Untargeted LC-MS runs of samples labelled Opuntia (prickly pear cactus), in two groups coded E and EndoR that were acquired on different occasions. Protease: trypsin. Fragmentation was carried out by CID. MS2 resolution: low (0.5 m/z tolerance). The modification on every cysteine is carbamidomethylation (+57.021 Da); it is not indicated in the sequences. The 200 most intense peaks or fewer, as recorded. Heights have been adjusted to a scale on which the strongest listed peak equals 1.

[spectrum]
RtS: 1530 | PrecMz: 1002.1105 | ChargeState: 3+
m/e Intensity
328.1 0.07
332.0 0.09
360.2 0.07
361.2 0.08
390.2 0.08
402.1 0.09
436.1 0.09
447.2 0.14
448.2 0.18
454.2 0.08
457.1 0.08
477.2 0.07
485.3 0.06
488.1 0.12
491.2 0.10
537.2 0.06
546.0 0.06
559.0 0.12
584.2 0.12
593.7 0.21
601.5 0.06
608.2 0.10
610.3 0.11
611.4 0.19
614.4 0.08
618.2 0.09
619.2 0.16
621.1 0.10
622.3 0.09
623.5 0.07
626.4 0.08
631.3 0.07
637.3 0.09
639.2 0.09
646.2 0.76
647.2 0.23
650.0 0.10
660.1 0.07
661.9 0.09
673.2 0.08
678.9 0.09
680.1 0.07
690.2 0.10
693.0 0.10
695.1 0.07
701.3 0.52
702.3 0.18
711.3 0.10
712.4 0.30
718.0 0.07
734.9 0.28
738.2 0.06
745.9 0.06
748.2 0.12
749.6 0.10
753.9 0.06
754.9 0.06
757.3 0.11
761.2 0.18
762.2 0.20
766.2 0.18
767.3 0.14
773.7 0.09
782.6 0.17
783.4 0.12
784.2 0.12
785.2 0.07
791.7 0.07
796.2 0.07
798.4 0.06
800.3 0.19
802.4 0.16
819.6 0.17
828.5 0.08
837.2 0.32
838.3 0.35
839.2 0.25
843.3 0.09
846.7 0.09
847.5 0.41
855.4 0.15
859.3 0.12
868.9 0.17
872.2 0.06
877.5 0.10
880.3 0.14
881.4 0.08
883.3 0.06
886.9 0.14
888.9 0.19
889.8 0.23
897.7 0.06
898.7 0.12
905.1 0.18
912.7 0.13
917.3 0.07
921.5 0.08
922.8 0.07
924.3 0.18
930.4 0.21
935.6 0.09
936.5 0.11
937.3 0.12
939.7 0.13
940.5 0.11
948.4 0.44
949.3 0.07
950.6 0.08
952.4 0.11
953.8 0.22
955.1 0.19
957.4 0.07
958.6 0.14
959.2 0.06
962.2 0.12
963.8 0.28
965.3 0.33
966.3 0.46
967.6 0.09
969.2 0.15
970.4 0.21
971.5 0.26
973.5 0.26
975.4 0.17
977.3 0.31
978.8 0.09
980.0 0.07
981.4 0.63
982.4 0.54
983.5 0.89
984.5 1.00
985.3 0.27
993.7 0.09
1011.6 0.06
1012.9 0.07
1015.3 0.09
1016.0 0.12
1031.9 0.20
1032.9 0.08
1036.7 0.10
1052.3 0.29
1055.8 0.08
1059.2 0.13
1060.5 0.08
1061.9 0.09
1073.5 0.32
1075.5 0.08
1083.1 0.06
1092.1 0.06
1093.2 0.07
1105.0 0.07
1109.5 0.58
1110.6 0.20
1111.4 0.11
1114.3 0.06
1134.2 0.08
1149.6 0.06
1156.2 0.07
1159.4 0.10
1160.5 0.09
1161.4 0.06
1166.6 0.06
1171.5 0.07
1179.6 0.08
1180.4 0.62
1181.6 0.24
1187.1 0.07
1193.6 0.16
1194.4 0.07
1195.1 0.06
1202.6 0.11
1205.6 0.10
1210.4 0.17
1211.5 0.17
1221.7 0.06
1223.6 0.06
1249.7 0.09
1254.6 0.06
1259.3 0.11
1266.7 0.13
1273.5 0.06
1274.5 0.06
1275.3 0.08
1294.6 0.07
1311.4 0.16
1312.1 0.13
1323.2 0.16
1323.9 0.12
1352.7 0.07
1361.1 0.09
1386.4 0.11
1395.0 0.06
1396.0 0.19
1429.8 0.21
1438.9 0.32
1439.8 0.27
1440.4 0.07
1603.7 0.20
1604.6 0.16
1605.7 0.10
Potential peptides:
1. KSQEEQERPSSDYETTGAGYDSAQGQR (99%)
Modifications: none
Share of listed intensity explained: 25%
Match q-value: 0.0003
Observed mass: 3003.310 Da
Residues whose order the peaks leave open: S2-E4, E5-E7, P9-D12, Y13-E14, G25-R27
Peaks accounted for: 360.2 is y(3), 488.1 is y(4), 646.2 is y(6), 761.2 is y(7), 924.3 is y(8), 981.4 is y(9), 1052.3 is y(10), 1109.5 is y(11), 1210.4 is y(12), 1603.7 is y(15), 802.4 is y(15)++, 1073.5 is y(20)++, 1266.7 is y(23)++, 1438.9 is y(26)++, 859.3 is b(7), 1015.3 is b(8), 701.3 is b(12)++, 847.5 is b(14)++, 948.4 is b(16)++, 977.3 is b(17)++, 1180.4 is b(21)++, 1223.6 is b(22)++, 1259.3 is b(23)++, 1323.2 is b(24)++, 647.2 is y(6) iso1, 1110.6 is y(11) iso1, 1604.6 is y(15) iso1